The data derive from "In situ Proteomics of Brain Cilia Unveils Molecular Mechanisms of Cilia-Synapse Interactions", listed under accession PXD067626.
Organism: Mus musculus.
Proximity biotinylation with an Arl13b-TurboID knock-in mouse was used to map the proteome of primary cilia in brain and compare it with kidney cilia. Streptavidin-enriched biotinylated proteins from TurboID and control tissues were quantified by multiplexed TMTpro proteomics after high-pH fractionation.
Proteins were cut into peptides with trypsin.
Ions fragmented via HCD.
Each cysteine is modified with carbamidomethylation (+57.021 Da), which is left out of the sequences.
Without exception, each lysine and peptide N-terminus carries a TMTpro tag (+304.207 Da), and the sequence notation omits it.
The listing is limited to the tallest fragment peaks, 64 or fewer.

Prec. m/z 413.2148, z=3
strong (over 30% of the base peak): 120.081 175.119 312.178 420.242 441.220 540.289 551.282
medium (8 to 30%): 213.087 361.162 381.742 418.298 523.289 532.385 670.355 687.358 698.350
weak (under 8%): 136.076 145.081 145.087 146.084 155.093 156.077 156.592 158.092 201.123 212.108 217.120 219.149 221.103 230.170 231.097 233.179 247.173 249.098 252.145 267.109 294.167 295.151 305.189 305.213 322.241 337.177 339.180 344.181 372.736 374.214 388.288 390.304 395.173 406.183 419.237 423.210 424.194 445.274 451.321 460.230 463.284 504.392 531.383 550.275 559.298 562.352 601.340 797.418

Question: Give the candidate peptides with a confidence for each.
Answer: DMFVEHR
Match confidence: secure

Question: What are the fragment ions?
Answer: y1 at 175.12 | y2 at 312.18 | y2 2+ at 156.59 | y3 at 441.22 | y4 at 540.29 | y5 at 687.36 | y5 2+ at 344.18 | b1 at 420.24 | b2 at 551.28 | b3 at 698.35 | b4 at 797.42 | y1-NH3 at 158.09 | y2-H2O at 294.17 | y2-NH3 at 295.15 | y3-H2O at 423.21 | y3-NH3 at 424.19 | y3-H2O 2+ at 212.11 | a2 at 523.29 | a3 at 670.36 | internal EH-H2O at 249.10 | internal EH at 267.11 | immonium F at 120.08 | cleaved tag at 305.21

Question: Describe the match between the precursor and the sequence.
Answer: With a calculated m/z of 413.2155, the error comes to -1.6 ppm.

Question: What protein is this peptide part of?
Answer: Propionyl-CoA carboxylase beta chain, mitochondrial (Pccb, Q99MN9), residues 85 to 91.

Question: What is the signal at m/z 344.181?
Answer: The peak at m/z 344.181 belongs to y5 2+, i.e. the last 5 residues (FVEHR), charge 2+.